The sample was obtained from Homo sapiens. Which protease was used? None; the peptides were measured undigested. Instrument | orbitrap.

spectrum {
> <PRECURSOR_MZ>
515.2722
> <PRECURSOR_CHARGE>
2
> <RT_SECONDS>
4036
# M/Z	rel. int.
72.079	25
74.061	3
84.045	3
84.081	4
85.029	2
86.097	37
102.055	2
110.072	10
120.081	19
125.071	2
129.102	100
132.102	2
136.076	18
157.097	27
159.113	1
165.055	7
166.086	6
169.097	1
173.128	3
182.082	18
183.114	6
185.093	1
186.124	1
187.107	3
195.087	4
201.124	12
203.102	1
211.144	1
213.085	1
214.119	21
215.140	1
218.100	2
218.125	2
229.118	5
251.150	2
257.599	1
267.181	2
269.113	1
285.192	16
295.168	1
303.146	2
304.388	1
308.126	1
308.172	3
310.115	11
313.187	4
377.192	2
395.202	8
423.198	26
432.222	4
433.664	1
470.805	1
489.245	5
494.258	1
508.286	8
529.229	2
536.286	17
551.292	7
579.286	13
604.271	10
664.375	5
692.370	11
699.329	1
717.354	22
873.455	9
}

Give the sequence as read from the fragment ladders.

Neutral mass 1028.530 Da (precursor m/z 515.2722, 2+).

y ions in order from the C-terminus, measured from water plus a proton (19.018):
y1 182.082: +163.064 = Y
y2 295.168: +113.086 = L/I
y3 432.222: +137.054 = H
y4 489.245: +57.023 = G
y5 604.271: +115.026 = D
y6 717.354: +113.083 = L/I
y? 873.455: +156.101 = a gap that fits R, or G + V (order open)
From: last y ion; to: whole peptide (MH+); difference: 156.08 = a gap that fits R, or G + V (order open)

b ladder from the N-terminus, baseline proton = 1.007:
b? 157.097: +156.090 = a gap that fits R, or G + V (order open)
b? 214.119: +57.022 = G
b? 313.187: +99.068 = V

Together the steps give {156.090}GVLDGHLY, with each open stretch written as its mass. L is written for L/I.

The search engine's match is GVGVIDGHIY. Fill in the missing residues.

Gap 156.090 -> GV (156.090)
Whole peptide: calculated 1028.529 Da, measured 1028.530.

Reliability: near certain, 99%
Peaks accounted for:
- 72.079: imm V
- 86.097: imm L/I
- 110.072: imm H
- 129.102: a2
- 136.076: imm Y
- 157.097: b2
- 182.082: y1
- 186.124: a3
- 195.087: int(GH)
- 201.124: int(ID-CO)
- 214.119: b3
- 229.118: int(ID)
- 251.150: int(HI)
- 285.192: a4
- 295.168: y2
- 308.172: int(GHI)
- 310.115: int(DGH)
- 313.187: b4
- 423.198: int(IDGH)
- 432.222: y3
- 489.245: y4
- 604.271: y5
- 717.354: y6
- 873.455: y8